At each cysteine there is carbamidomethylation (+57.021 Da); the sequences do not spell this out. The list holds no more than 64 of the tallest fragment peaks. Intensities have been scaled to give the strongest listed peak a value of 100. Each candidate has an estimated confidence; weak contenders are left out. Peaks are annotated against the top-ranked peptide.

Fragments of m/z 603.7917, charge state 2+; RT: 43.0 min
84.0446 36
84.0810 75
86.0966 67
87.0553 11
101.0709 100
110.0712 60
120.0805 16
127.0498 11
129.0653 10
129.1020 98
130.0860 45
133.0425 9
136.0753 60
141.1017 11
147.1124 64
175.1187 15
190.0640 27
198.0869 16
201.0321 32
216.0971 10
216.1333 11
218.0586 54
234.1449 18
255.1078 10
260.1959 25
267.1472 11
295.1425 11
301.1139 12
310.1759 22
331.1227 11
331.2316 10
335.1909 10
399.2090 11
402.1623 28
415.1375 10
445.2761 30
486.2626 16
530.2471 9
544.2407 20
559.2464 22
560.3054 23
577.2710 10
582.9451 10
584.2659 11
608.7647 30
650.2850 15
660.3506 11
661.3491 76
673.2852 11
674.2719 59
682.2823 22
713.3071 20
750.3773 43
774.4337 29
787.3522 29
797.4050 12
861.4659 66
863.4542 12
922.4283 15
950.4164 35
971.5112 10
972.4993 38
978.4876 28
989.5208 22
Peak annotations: 147.1124 is y1 +K, 260.1959 is y2 +L, 331.2316 is y3 +A, 445.2761 is y4 +N, 560.3054 is y5 +D, 661.3491 is y6 +T, 774.4337 is y7 +I, 861.4659 is y8 +S, 989.5208 is y9 +Q, 218.0586 is b2 +GC, 129.1020 is y1-18, 130.0860 is y1-17, 971.5112 is y9-18, 972.4993 is y9-17, 486.2626 is y9-18(2+), 415.1375 is b4-18, 190.0640 is a2, 301.1139 is DNA internal, 331.1227 is TDN internal, 402.1623 is TDNA internal, 84.0446 is immonium Q-17, 84.0810 is immonium K-17, 86.0966 is immonium L/I, 87.0553 is immonium N, 101.0709 is immonium Q, 133.0425 is immonium C(cam)
Peptide candidates: {"GCQSITDNALK": 0.99}
PTMs: only the fixed ones | Molecular formula: C48H83N15O19S | Calculated monoisotopic mass: 1205.5710 Da | Precursor mass error: -1.8 ppm | Bond coverage: 9 of 10 | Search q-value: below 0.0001 | From protein: FBXL2_20 (MEDL_15824, A0A8S3R368) | Protein positions: 105-115 | Precursor neutral mass: 1205.569 Da

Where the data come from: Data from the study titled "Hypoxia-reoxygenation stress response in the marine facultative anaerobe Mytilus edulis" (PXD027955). Organism: Mytilus edulis. Conditions of this sample: material: digestive gland mitochondria; extract: phosphoprotein enrichment; treatment: normoxic control. Proteolytic enzyme: trypsin. Which instrument? Q Exactive.